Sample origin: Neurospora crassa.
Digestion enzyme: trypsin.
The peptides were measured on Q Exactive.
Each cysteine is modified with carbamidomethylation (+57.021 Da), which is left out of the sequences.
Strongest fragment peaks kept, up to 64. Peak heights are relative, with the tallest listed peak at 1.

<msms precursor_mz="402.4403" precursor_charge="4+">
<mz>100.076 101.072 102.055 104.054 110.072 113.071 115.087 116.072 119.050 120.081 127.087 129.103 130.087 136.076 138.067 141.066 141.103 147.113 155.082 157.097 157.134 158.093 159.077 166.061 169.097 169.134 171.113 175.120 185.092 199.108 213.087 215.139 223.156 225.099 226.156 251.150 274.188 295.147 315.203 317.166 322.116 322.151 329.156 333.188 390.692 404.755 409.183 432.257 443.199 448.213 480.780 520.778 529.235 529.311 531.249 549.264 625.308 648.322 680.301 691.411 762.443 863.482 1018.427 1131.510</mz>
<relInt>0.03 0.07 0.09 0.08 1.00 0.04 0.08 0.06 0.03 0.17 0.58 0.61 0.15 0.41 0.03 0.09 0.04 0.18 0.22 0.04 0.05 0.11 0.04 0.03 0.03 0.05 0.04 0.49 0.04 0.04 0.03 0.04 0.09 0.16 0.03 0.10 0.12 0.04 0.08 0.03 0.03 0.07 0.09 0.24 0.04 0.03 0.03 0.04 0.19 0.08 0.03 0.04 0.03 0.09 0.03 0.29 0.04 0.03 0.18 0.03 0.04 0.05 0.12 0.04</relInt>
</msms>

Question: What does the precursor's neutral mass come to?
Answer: The expression (m/z − 1.00728) × 4 evaluates to 1605.732 Da.

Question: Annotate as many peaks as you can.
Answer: [(175.120, "y1+ +R"), (333.188, "y3+ +AS"), (448.213, "y4+ +D"), (549.264, "y5+ +T"), (680.301, "y6+ +M"), (409.183, "y7++ +H"), (1018.427, "y9+ +SN"), (1131.510, "y10+ +I"), (155.082, "b2+ +GP"), (158.093, "y1-NH3+"), (531.249, "y5-H2O+"), (127.087, "a2+"), (141.066, "internal-AS-H2O"), (157.097, "internal-PS-CO"), (159.077, "internal-AS"), (185.092, "internal-PS"), (223.156, "internal-HI-CO"), (225.099, "internal-SH"), (251.150, "internal-HI"), (322.151, "internal-PSH"), (104.054, "Imm-M"), (110.072, "Imm-H")]

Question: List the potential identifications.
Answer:
1) GPPSHISNHMTDASR (0.99)

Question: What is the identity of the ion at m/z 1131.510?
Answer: That peak, m/z 1131.510, is y10+: the last 10 residues (ISNHMTDASR), charge 1+.

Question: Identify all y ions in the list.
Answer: y1, y3, y4, y5, y6, y7, y9 and y10.

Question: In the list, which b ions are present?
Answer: b2.